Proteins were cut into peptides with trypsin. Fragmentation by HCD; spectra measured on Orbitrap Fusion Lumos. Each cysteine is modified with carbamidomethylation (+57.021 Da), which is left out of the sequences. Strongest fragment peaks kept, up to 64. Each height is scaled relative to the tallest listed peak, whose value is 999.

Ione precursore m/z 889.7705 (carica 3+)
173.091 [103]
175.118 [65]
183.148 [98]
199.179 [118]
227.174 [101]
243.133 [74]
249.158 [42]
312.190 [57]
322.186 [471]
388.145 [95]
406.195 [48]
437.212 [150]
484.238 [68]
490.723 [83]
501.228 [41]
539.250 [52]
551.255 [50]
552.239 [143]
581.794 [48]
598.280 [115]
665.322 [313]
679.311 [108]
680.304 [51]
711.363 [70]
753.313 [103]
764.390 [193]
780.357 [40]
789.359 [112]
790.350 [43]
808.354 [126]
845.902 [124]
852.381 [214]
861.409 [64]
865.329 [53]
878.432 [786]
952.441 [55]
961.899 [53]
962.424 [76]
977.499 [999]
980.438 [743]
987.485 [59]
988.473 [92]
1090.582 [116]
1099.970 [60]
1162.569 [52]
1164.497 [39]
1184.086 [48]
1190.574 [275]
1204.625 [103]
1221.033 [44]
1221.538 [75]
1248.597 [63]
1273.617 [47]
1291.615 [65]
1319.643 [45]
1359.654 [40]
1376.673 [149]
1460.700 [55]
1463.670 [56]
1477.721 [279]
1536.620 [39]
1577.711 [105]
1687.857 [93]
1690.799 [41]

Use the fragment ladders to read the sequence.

Neutral precursor mass: 2666.290 Da, from m/z 889.7705 at charge 3+.

The y ions, taken from the C-terminus, build up from water plus a proton (19.018):
y1 175.118: +156.100 = R
y2 322.186: +147.068 = F
y3 437.212: +115.026 = D
y4 552.239: +115.027 = D
y5 665.322: +113.083 = L/I
y6 764.390: +99.068 = V
y7 878.432: +114.042 = N
y8 977.499: +99.067 = V
y9 1090.582: +113.083 = L/I
y10 1204.625: +114.043 = N
y11 1319.643: +115.018 = D
y12 1376.673: +57.030 = G
y13 1477.721: +101.048 = T
y15 1687.857: +210.136 = a gap that may be L/I + P (this step gives no order)
From the final y ion to the whole peptide (MH+): 979.44 = an unread stretch

b ions read from the N-terminal end; the starting point is a proton (1.007):
b2 173.091: +172.084 = a gap that may be A + T (this step gives no order)
b? 753.313: +580.222 = an unread stretch
b? 852.381: +99.068 = V
b? 980.438: +128.057 = Q
b? 1190.574: +210.136 = a gap that may be L/I + P (this step gives no order)
b? 1291.615: +101.041 = T
b? 1463.670: +172.055 = a gap that may be D + G (this step gives no order)
b? 1577.711: +114.041 = N
b? 1690.799: +113.088 = L/I

These steps get as far as [172.084 Da][580.222 Da]VQ[210.136 Da]TGDNLVNVLDDFR, leaving the gaps open. Leu and Ile weigh the same, so both are written L.

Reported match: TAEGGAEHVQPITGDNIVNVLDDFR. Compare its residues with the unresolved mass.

172.084 = TA (calculated 172.085)
580.222 = EGGAEH (calculated 580.224)
210.136 = PI (calculated 210.137)
Whole peptide: calculated 2666.294 Da, measured 2666.290.

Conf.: 0.99
Assignments: 173.091 [b2]; 175.118 [y1]; 312.190 [internal PIT]; 322.186 [y2]; 388.145 [internal TGDN]; 437.212 [y3]; 484.238 [internal PITGD]; 490.723 [b10++]; 539.250 [b11++]; 552.239 [y4]; 598.280 [internal PITGDN]; 665.322 [y5]; 753.313 [b8]; 764.390 [y6]; 780.357 [b16-H2O++]; 789.359 [b16++]; 845.902 [b17++]; 852.381 [b9]; 861.409 [y7-NH3]; 878.432 [y7]; 952.441 [a10]; 962.424 [b10-H2O]; 977.499 [y8]; 980.438 [b10]; 1090.582 [y9]; 1190.574 [b12]; 1204.625 [y10]; 1273.617 [b13-H2O]; 1291.615 [b13]; 1319.643 [y11]; 1359.654 [y12-NH3]; 1376.673 [y12]; 1460.700 [y13-NH3]; 1463.670 [b15]; 1477.721 [y13]; 1577.711 [b16]; 1687.857 [y15]; 1690.799 [b17]